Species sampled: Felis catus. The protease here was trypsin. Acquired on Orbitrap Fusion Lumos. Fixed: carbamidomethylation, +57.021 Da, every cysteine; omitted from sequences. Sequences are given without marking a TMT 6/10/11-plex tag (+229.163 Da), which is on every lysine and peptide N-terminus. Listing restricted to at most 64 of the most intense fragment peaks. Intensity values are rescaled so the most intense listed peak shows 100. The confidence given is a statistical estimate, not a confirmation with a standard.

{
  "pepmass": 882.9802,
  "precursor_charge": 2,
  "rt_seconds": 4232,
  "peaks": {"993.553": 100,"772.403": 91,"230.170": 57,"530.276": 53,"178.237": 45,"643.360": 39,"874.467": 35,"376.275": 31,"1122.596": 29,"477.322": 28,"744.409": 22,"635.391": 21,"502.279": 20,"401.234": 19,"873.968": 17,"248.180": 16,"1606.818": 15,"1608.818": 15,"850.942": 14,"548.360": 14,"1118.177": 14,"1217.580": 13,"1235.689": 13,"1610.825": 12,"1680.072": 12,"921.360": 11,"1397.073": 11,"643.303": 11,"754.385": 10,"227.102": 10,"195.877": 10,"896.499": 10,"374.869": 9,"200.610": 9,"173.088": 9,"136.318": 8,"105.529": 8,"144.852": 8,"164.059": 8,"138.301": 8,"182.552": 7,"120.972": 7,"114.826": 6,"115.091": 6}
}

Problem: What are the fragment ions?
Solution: 993.553: y7, 772.403: b5, 230.170: whole tag, 530.276: b3, 643.360: b4, 874.467: prec-NH3^2, 376.275: y1, 1122.596: y8, 477.322: y2, 744.409: a5, 635.391: y4, 502.279: a3, 401.234: b2, 873.968: prec-H2O^2, 548.360: y3, 1235.689: y9, 754.385: b5-H2O, 227.102: internal EP, 896.499: y6

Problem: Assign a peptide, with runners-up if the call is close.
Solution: GNEIEPNFSATK, probability 99%

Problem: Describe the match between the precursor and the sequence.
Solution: Calculated m/z: 882.9803; error: -0.1 ppm.

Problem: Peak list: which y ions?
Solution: y1, y2, y3, y4, y6, y7, y8 and y9.